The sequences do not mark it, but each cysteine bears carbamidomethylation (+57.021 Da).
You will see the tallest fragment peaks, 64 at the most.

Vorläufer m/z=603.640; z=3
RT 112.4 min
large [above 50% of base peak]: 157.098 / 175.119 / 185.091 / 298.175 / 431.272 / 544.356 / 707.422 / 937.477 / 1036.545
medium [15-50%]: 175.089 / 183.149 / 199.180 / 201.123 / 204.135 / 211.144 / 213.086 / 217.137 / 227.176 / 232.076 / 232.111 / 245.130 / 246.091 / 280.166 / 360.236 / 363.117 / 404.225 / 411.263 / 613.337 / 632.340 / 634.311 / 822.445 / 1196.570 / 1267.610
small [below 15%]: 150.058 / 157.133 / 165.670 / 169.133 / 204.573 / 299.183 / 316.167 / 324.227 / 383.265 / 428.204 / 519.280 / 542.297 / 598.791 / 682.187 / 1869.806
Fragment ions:
| m/z | ion |
|---|---|
| 175.119 | y1 |
| 360.236 | y3 |
| 431.272 | y4 |
| 544.356 | y5 |
| 707.422 | y6 |
| 822.445 | y7 |
| 937.477 | y8 |
| 1036.545 | y9 |
| 1196.570 | y10 |
| 598.791 | y10^2+ |
| 1267.610 | y11 |
| 634.311 | y11^2+ |
| 185.091 | b2 |
| 298.175 | b3 |
| 411.263 | b4 |
| 542.297 | b5 |
| 613.337 | b6 |
| 280.166 | b3-H2O |
| 157.098 | a2 |
| 383.265 | a4 |
| 183.149 | int. PL-CO |
| 199.180 | int. LL-CO |
| 211.144 | int. PL |
| 217.137 | int. LM-CO |
| 227.176 | int. LL |
| 232.076 | int. AC |
| 245.130 | int. LM |
| 316.167 | int. LMA |
| 324.227 | int. PLL |
| 363.117 | int. MAC |
Best candidate: SPLLMACVDDYLAGKR
Probability correct: 99%
Modified residues: only the fixed ones | Molecular formula: C78H129N21O24S2 | Monoisotopic mass: 1807.8961 Da | Matched intensity: 80% | Bonds covered: 13 of 15 | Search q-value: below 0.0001 | Protein match: Phosphatase NudJ (nudJ, Q1LJ44) | Observed mass: 1807.898 Da

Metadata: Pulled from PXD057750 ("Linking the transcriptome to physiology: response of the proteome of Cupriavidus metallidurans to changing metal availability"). Sample source (organism): Cupriavidus metallidurans CH34. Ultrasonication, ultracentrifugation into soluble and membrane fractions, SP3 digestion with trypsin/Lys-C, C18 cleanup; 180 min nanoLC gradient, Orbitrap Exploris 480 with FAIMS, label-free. Sample conditions: medium: Tris-buffered mineral salt medium with sodium gluconate. The proteins were cleaved with trypsin. Acquired on Orbitrap Exploris 480 with HCD.